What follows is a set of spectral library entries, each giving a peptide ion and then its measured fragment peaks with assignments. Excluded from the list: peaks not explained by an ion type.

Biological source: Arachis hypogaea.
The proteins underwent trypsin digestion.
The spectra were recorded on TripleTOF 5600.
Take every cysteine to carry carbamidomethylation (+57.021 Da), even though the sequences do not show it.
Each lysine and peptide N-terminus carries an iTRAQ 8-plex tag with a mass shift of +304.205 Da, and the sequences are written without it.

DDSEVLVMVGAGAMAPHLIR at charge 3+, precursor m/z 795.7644
110.069 22 imm(H)
175.117 17 y1
288.208 13 y2
305.211 25 cleaved tag
420.237 16 b1
535.268 21 b2
622.298 15 b3
635.387 25 y5
706.438 27 y6
751.343 100 b4
850.409 19 b5
908.522 21 y8
963.489 24 b6
965.526 45 y9
1062.542 26 b7
1076.574 15 y11-NH3
1093.596 84 y11
1192.684 34 y12
1323.692 16 y13
Estimated probability: 0.99

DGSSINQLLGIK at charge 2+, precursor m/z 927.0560
420.243 10 b1
451.315 21 y1
564.304 5 b3
564.398 3 y2
621.434 7 y3
651.333 6 b4
734.512 5 y4
878.451 5 b6
918.050 7 p-H2O²⁺
918.532 7 p-NH3²⁺
1091.605 4 a8
1119.593 3 b8
1232.679 3 b9
1853.110 100 p
Estimated probability: 0.99

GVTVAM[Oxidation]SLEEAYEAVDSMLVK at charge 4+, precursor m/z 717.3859
136.074 31 imm(Y)
362.230 13 b1
372.180 18 int LEE
451.316 100 y1
544.336 26 b3-H2O
550.396 45 y2
562.341 13 b3
661.411 24 b4
663.482 35 y3
765.418 9 y11²⁺
996.572 11 y6
1079.607 10 b8
1337.694 16 b10
1408.736 15 b11
Estimated probability: 0.99